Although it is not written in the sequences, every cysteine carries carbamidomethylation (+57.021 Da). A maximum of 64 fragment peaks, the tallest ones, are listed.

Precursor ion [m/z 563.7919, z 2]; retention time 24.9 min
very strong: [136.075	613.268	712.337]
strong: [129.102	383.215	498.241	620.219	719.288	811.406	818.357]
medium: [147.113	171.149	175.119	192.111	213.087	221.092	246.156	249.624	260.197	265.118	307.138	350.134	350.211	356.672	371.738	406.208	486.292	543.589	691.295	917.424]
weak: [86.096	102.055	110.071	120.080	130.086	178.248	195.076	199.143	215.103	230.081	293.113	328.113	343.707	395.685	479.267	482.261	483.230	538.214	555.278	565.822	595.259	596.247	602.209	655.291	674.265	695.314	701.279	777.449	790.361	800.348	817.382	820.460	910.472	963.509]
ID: YGEYKPELK, 99%
Molecular formula: C53H79N11O16
Explained intensity: 21%
Observed mass: 1125.569 Da
Order taken from the database: Y4-K5, P6-E7
Fragment annotation: imm(L/I) 86.096; imm(E) 102.055; y1-H2O 129.102; y1-NH3 130.086; imm(Y) 136.075; y1 147.113; b2 221.092; y2 260.197; b3 350.134; y8^2 482.261; y4 486.292; precursor-NH3^2 555.278; y6 777.449; y8 963.509

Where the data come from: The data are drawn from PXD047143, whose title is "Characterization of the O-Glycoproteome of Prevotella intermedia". Biological source: Prevotella intermedia ATCC 25611 = DSM 20706. Recorded for this sample: strain: ATCC 25611. The peptides result from digestion with trypsin. The experiment used Orbitrap Fusion Lumos as its mass spectrometer.